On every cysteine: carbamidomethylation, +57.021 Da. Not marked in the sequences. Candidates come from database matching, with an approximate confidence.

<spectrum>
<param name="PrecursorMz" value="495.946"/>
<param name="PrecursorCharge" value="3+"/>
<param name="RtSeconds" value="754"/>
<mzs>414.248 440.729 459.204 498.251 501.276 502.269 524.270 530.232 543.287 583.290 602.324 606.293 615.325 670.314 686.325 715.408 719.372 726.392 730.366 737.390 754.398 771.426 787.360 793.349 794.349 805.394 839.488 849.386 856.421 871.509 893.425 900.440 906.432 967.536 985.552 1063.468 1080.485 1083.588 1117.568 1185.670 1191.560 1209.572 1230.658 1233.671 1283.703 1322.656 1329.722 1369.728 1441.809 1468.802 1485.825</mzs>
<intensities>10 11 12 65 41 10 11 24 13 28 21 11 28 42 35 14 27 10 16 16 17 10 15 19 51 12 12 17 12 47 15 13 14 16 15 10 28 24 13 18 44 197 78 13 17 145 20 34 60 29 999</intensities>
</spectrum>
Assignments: 501.28 y4 | 602.32 y5 | 615.33 b5 | 715.41 y6 | 754.40 b6-NH3 | 771.43 b6 | 871.51 y7 | 967.54 b8-H2O | 985.55 b8 | 1083.59 y9 | 1230.66 y10 | 1369.73 y11-NH3 | 1485.83 parent
Possible peptides:
* VRFPDRLTPQTR [highly likely]
Modified residues: none
Chemical formula: C65H108N22O18
Calculated monoisotopic mass: 1484.8212 Da
Intensity explained: 55%
Backbone bonds with an ion: 6 of 11
Protein: DnaJ homolog subfamily B member 5 (Dnajb5, O89114)
Precursor neutral mass: 1484.816 Da

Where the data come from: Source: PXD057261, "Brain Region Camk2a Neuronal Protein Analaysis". Organism: Mus musculus. Experimental condition: extract: BONCAT-labelled protein enrichment (DBCO beads). Digestion: trypsin. Acquired on timsTOF Pro.